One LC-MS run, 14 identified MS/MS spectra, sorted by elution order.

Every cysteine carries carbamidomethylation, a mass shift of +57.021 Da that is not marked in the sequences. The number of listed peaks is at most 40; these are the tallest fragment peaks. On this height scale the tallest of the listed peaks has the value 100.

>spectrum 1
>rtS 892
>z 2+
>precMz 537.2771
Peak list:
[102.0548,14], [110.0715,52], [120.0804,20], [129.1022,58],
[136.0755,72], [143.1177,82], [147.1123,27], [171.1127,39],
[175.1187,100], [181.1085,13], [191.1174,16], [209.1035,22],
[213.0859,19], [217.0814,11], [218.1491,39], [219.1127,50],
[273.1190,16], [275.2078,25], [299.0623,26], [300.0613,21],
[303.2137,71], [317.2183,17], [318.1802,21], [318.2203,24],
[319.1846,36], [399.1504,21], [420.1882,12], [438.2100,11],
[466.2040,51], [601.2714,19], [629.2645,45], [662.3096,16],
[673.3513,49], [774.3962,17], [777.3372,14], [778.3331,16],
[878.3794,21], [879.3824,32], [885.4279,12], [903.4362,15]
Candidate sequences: {"GLETPDADKK": "99%"}
Mass error: -0.4 ppm
Peak labels: {"102.05": "imm. E", "129.10": "y1-H2O", "143.12": "a2", "147.11": "y1", "171.11": "b2", "275.21": "y2", "399.15": "internal PDAD", "673.35": "y6", "774.40": "y7", "885.43": "y8-H2O", "903.44": "y8"}

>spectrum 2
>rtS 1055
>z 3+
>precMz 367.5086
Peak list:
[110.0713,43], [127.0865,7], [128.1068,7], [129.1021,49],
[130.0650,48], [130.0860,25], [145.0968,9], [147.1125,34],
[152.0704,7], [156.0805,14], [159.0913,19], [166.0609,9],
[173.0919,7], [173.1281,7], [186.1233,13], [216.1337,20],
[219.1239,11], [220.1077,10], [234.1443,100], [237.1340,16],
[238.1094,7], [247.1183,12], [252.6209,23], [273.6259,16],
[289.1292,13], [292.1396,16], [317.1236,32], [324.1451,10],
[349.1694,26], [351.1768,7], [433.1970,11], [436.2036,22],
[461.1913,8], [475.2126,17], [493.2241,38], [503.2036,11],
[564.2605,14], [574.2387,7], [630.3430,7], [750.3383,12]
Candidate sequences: {"NVHWAGSDSK": "99%"}
Mass error: -0.6 ppm
Peak labels: {"110.07": "imm. H", "129.10": "y1-H2O", "130.09": "y1-NH3", "147.11": "y1", "159.09": "imm. W", "186.12": "a2", "216.13": "y2-H2O", "234.14": "y2", "237.13": "internal VH", "238.11": "y5-H2O++", "247.12": "y5++", "273.63": "y6-H2O++", "324.15": "internal HW", "349.17": "y3", "351.18": "b3", "436.20": "y4", "475.21": "y5-H2O", "493.22": "y5", "564.26": "y6", "750.34": "y7"}

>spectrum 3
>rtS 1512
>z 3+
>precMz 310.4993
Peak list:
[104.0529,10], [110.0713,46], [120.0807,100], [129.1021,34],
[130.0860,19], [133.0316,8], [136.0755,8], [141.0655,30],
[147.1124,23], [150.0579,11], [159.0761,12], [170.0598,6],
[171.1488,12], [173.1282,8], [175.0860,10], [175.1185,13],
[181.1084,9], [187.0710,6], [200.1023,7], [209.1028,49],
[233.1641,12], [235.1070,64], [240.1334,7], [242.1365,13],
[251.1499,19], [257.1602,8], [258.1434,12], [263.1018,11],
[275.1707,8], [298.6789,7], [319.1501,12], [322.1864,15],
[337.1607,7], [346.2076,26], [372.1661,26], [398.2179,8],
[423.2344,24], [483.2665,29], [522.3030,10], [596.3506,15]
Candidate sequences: {"ADFLHAQK": "99%"}
Mass error: -0.6 ppm
Peak labels: {"110.07": "imm. H", "120.08": "imm. F", "129.10": "y1-H2O", "130.09": "y1-NH3", "147.11": "y1", "159.08": "a2", "181.11": "internal HA-CO", "187.07": "b2", "200.10": "internal AQ", "209.10": "internal HA", "235.11": "internal DF-CO", "242.14": "y4++", "251.15": "internal LH", "257.16": "y2-H2O", "258.14": "y2-NH3", "263.10": "internal DF", "275.17": "y2", "298.68": "y5++", "322.19": "internal LHA", "337.16": "internal HAQ", "346.21": "y3", "398.22": "internal FLH", "483.27": "y4", "596.35": "y5"}

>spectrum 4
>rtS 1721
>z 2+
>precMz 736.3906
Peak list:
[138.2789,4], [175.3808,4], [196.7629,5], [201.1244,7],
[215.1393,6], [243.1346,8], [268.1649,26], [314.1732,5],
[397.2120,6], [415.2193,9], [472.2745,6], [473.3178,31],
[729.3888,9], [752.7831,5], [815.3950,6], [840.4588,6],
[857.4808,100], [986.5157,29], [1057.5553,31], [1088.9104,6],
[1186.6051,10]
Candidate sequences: {"ATLEAEPATDGLRK": "90%"}
Mass error: -0.8 ppm
Peak labels: {"215.14": "internal TL", "243.13": "internal LE", "268.16": "b3-H2O", "397.21": "b4-H2O", "415.22": "b4", "473.32": "y4", "840.46": "y8-NH3", "857.48": "y8", "986.52": "y9", "1057.56": "y10", "1186.61": "y11"}

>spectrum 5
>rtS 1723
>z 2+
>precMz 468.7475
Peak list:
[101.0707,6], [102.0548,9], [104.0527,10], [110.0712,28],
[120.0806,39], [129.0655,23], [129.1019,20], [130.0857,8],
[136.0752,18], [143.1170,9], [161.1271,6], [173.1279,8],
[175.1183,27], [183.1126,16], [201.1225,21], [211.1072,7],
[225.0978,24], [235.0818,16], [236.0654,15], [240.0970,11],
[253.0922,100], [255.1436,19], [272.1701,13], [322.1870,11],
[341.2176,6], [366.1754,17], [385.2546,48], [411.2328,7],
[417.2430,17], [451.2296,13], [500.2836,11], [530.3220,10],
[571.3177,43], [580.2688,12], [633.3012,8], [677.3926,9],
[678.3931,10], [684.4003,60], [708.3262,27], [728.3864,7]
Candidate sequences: {"DHLADLPR": "99%"}
Mass error: -2.2 ppm
Peak labels: {"110.07": "imm. H", "175.12": "y1", "225.10": "a2", "235.08": "b2-H2O", "253.09": "b2", "255.14": "y2-NH3", "272.17": "y2", "322.19": "internal HLA", "366.18": "b3", "385.25": "y3", "411.23": "y7++", "500.28": "y4", "571.32": "y5", "684.40": "y6"}

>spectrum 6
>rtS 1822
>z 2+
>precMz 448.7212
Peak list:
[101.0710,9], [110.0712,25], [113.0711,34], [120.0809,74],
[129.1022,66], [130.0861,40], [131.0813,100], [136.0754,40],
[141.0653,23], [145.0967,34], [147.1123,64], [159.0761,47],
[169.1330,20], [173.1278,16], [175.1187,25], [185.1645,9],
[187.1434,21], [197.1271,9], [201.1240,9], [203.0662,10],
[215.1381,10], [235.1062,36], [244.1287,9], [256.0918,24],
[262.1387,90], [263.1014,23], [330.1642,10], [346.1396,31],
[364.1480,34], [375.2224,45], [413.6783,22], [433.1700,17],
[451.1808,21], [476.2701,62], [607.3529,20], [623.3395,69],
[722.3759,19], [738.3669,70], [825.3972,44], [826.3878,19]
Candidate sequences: {"ASDFTIDK": "99%"}
Mass error: -1.0 ppm; Protein: Unkown protein (R4WHT9)
Peak labels: {"120.08": "imm. F", "129.10": "y1-H2O", "130.09": "y1-NH3", "131.08": "a2", "141.07": "b2-H2O", "147.11": "y1", "159.08": "b2", "187.14": "internal TI-CO", "197.13": "internal TI-H2O", "203.07": "internal SD", "215.14": "internal TI", "235.11": "internal DF-CO", "244.13": "y2-H2O", "256.09": "b3-H2O", "262.14": "y2", "263.10": "internal DF", "330.16": "internal TID", "346.14": "internal DFT-H2O", "364.15": "internal DFT", "375.22": "y3", "451.18": "internal SDFT", "476.27": "y4", "623.34": "y5", "738.37": "y6", "825.40": "y7"}

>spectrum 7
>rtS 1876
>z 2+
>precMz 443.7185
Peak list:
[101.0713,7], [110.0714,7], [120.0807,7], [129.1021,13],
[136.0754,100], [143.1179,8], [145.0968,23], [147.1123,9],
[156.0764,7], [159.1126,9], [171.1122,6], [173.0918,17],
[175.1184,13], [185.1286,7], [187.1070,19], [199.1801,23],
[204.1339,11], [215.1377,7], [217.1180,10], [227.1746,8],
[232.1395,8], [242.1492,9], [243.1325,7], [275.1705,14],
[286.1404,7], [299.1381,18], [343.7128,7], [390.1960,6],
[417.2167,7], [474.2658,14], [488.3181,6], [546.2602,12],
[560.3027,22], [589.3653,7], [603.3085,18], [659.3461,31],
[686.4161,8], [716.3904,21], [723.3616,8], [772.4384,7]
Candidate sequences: {"YYGIDAGK": "99%"}
Mass error: -0.9 ppm
Peak labels: {"129.10": "y1-H2O", "136.08": "imm. Y", "147.11": "y1", "187.11": "y2-NH3", "204.13": "y2", "275.17": "y3", "286.14": "internal GID", "299.14": "a2", "390.20": "y4", "560.30": "y6", "723.36": "y7"}

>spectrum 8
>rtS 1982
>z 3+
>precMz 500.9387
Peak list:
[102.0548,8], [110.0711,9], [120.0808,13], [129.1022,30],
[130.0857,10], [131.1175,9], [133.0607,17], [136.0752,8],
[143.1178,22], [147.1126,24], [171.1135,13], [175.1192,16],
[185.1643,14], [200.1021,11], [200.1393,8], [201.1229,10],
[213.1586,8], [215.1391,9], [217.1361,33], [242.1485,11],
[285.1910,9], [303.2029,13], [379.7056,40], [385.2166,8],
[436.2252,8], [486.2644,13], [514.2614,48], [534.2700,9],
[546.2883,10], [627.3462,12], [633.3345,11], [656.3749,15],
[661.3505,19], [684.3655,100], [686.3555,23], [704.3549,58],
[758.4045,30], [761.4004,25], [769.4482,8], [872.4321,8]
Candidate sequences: {"RVEELGIGTNEGVK": "99%"}
Mass error: -0.1 ppm
Peak labels: {"102.05": "imm. E", "120.08": "b2-NH3++", "129.10": "y1-H2O", "130.09": "y1-NH3", "143.12": "internal LG-CO", "147.11": "y1", "171.11": "internal LG", "285.19": "y3-H2O", "303.20": "y3", "385.22": "b3", "486.26": "a4", "514.26": "b4", "546.29": "y5", "627.35": "b5", "656.37": "a6", "684.37": "b6", "704.35": "y7"}

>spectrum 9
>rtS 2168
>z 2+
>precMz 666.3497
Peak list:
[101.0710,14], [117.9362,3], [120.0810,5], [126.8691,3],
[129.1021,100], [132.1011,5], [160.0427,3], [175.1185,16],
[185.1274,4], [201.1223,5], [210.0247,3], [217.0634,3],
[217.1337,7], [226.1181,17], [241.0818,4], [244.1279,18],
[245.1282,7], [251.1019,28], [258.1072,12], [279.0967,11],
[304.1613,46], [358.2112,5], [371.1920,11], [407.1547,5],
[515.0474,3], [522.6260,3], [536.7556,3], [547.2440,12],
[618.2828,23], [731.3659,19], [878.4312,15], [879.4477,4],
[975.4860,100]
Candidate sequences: {"LDKPFLAGADER": "99%"}
Mass error: -2.5 ppm
Peak labels: {"120.08": "imm. F", "175.12": "y1", "185.13": "internal LA", "201.12": "a2", "217.13": "internal PF-CO", "244.13": "internal DK", "245.13": "internal PF", "304.16": "y2", "358.21": "internal PFL", "547.24": "y5", "618.28": "y6", "731.37": "y7", "878.43": "y8", "975.49": "y9"}

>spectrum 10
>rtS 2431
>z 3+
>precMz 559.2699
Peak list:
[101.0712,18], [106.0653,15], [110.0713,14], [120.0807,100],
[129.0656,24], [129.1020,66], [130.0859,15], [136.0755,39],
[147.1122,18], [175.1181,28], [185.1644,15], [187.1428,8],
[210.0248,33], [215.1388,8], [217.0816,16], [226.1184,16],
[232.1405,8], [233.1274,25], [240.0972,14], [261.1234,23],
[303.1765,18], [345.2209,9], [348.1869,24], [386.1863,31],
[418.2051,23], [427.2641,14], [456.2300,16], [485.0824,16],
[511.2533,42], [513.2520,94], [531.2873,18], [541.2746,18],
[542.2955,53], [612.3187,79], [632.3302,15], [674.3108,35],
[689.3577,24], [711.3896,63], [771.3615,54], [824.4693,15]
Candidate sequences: {"KQAVDFTDPYYSNK": "99%"}
Mass error: -0.6 ppm
Peak labels: {"101.07": "imm. Q", "120.08": "b2-H2O++", "129.10": "y1-H2O", "130.09": "y1-NH3", "136.08": "imm. Y", "147.11": "y1", "348.19": "y3", "386.19": "y6++", "427.26": "b4", "511.25": "y4", "542.30": "b5", "674.31": "y5", "689.36": "b6", "771.36": "y6"}

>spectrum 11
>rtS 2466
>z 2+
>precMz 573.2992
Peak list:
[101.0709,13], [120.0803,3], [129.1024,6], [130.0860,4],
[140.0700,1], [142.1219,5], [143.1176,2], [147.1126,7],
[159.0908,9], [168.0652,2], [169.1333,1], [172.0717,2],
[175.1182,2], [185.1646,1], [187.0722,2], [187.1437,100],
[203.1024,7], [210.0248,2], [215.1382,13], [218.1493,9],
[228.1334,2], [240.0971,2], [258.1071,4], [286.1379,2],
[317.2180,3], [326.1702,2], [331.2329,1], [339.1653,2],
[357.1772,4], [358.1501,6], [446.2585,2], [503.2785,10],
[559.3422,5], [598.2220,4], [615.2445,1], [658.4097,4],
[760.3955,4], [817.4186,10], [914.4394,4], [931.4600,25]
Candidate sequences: {"TINGWAGEVAK": "99%"}
Mass error: -3.3 ppm
Peak labels: {"129.10": "y1-H2O", "130.09": "y1-NH3", "147.11": "y1", "159.09": "imm. W", "172.07": "internal NG", "187.07": "internal GE", "187.14": "a2", "215.14": "b2", "218.15": "y2", "228.13": "internal IN", "240.10": "internal AGE-H2O", "258.11": "internal AGE", "286.14": "internal GEV", "317.22": "y3", "357.18": "internal AGEV", "358.15": "internal NGW", "446.26": "y4", "503.28": "y5", "760.40": "y7", "817.42": "y8", "914.44": "y9-NH3", "931.46": "y9"}

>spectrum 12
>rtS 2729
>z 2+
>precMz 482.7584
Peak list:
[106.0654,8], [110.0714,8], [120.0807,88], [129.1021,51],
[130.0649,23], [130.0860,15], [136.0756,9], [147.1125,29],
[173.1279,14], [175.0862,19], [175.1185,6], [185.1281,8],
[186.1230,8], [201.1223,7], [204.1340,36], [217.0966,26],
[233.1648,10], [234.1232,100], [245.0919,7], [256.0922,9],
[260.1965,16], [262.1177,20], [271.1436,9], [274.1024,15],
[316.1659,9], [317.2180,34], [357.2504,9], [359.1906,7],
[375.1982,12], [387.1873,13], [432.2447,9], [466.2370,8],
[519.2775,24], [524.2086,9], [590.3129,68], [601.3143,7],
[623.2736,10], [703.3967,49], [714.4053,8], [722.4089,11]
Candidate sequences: {"NFLASDLGK": "99%"}
Mass error: -0.3 ppm
Peak labels: {"120.08": "imm. F", "129.10": "y1-H2O", "130.09": "y1-NH3", "147.11": "y1", "185.13": "internal LA", "186.12": "y2-H2O", "204.13": "y2", "234.12": "a2", "245.09": "b2-NH3", "256.09": "internal ASD-H2O", "262.12": "b2", "274.10": "internal ASD", "317.22": "y3", "375.20": "b3", "387.19": "internal LASD", "432.24": "y4", "519.28": "y5", "590.31": "y6", "703.40": "y7"}

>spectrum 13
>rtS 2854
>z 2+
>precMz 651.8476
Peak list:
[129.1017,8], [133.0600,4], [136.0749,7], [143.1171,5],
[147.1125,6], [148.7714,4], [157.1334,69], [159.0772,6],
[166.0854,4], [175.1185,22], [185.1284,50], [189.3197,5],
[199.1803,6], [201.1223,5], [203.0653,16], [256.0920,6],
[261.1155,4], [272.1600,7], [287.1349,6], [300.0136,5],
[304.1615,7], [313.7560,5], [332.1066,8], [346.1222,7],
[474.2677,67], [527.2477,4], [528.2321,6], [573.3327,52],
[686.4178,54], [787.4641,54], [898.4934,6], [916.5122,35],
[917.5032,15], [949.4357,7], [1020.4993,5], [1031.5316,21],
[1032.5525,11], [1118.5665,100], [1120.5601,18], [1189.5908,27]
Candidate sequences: {"LASDETLVGLER": "99%"}
Mass error: -1.6 ppm
Peak labels: {"157.13": "a2", "159.08": "internal AS", "175.12": "y1", "185.13": "b2", "203.07": "internal SD", "272.16": "b3", "287.13": "y2-NH3", "304.16": "y2", "332.11": "internal SDE", "346.12": "internal DET", "474.27": "y4", "573.33": "y5", "686.42": "y6", "787.46": "y7", "898.49": "y8-H2O", "916.51": "y8", "1031.53": "y9", "1118.57": "y10", "1189.59": "y11"}

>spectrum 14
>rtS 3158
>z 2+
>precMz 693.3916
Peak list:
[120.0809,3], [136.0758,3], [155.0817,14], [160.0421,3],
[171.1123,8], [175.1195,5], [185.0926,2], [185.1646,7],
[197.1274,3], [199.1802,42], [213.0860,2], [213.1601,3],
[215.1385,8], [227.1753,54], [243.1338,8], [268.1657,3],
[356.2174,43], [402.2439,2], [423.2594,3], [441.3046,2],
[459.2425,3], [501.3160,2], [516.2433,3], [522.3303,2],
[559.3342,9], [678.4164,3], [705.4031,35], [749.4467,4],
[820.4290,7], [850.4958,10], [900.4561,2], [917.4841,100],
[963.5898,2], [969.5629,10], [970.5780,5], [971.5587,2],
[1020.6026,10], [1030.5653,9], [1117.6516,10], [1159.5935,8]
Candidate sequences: {"LLEIPDGFVVQR": "99%"}
Mass error: -2.0 ppm
Peak labels: {"120.08": "imm. F", "175.12": "y1", "185.09": "internal PD-CO", "199.18": "a2", "213.09": "internal PD", "215.14": "internal LE-CO", "227.18": "b2", "243.13": "internal LE", "356.22": "b3", "402.24": "y3", "459.24": "y8++", "501.32": "y4", "516.24": "internal PDGFV", "705.40": "y6", "820.43": "y7", "900.46": "y8-NH3", "917.48": "y8", "1030.57": "y9"}

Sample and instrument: Enzyme used for proteolysis: trypsin. The peptides were measured on Q Exactive.